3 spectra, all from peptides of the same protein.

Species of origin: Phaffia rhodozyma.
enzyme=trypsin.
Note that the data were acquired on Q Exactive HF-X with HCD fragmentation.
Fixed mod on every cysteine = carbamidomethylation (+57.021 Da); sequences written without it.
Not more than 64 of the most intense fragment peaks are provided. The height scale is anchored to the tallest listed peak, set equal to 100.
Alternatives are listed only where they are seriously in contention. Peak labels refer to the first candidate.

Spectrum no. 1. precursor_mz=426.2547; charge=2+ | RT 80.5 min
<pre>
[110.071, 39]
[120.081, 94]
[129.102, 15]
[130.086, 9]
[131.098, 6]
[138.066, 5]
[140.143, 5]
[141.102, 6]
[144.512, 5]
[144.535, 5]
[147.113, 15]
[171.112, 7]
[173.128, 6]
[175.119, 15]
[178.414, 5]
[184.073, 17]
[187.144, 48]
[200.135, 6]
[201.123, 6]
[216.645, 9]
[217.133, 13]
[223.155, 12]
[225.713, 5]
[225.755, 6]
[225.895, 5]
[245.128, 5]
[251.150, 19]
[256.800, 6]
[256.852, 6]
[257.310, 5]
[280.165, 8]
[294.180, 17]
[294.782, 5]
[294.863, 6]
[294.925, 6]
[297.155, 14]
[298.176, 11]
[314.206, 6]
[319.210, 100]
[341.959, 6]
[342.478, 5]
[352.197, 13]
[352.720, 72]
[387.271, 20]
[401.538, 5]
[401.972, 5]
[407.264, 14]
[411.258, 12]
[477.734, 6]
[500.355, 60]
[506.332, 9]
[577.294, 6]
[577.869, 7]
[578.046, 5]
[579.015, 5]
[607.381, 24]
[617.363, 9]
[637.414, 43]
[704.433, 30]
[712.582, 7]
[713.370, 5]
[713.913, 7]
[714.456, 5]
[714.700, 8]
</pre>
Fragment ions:
147.113  y1
294.180  y2
407.264  y3
506.332  y4
607.381  y5
704.433  y6
352.720  y6 2+
245.128  b2
129.102  y1-H2O
130.086  y1-NH3
217.133  a2
280.165  int(PTV-H2O)
298.176  int(PTV)
314.206  int(TVL)
411.258  int(PTVL)
120.081  immonium F
Proposed peptides:
1) FPTVLFK | 99%

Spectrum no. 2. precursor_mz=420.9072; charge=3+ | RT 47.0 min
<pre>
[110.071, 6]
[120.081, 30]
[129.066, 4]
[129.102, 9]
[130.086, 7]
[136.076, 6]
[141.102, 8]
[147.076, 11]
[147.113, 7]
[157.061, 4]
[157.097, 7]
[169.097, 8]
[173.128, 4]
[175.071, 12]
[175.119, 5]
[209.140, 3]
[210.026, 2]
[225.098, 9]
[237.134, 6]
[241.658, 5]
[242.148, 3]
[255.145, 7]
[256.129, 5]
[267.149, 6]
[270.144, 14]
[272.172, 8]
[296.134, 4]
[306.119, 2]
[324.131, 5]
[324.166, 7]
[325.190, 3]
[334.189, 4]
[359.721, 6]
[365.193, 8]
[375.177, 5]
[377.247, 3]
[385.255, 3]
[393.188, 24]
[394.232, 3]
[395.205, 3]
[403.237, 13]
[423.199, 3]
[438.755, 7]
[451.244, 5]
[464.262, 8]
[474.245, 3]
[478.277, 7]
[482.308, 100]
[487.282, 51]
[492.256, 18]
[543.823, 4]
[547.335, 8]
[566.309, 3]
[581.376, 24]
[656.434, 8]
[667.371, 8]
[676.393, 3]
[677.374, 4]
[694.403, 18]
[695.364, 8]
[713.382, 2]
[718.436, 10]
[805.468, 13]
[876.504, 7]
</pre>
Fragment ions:
175.119  y1
272.172  y2
385.255  y3
482.308  y4
241.658  y4 2+
581.376  y5
718.436  y6
359.721  y6 2+
805.468  y7
403.237  y7 2+
876.504  y8
438.755  y8 2+
487.282  y9 2+
325.190  y9 3+
543.823  y10 2+
175.071  b2
255.145  y2-NH3
394.232  y7-H2O 2+
478.277  y9-H2O 2+
157.061  b2-H2O
270.144  b3-H2O
147.076  a2
141.102  int(PA-CO)
169.097  int(PA)
209.140  int(HV-CO)
225.098  int(SH)
237.134  int(HV)
256.129  int(PAS)
296.134  int(ASH)
324.166  int(SHV)
334.189  int(HVP)
393.188  int(PASH)
395.205  int(ASHV)
492.256  int(PASHV)
110.071  immonium H
Proposed peptides:
1) SSIPASHVPLPR | 99%

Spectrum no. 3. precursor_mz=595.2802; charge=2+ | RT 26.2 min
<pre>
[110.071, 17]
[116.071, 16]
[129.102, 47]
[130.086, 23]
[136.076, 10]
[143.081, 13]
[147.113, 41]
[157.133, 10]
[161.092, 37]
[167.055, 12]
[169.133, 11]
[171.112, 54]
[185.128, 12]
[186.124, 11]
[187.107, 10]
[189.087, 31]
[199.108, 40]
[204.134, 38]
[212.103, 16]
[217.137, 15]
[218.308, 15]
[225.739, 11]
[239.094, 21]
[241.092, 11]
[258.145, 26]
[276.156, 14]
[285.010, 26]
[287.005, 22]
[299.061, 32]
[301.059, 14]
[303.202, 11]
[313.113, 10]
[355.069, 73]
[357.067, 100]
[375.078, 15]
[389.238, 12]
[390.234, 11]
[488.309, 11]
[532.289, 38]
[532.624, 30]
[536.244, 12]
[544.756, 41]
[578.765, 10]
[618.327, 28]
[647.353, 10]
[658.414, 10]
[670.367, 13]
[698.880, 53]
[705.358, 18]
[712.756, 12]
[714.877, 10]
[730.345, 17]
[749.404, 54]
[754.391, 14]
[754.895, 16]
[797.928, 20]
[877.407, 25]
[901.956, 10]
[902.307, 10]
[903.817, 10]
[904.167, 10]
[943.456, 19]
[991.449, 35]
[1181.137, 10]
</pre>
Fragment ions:
147.113  y1
204.134  y2
303.202  y3
390.234  y4
618.327  y6
705.358  y7
877.407  y9
991.449  y10
544.756  y11 2+
199.108  b2
129.102  y1-H2O
130.086  y1-NH3
186.124  y2-H2O
187.107  y2-NH3
536.244  y11-NH3 2+
171.112  a2
Proposed peptides:
1) TPNGDSPMSVGK | 99%

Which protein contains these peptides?
GTPase (A0A0F7SUR3).

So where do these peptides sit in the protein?
FPTVLFK (212-218), SSIPASHVPLPR (219-230), TPNGDSPMSVGK (674-685).

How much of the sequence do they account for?
31 of 809 residues (4%).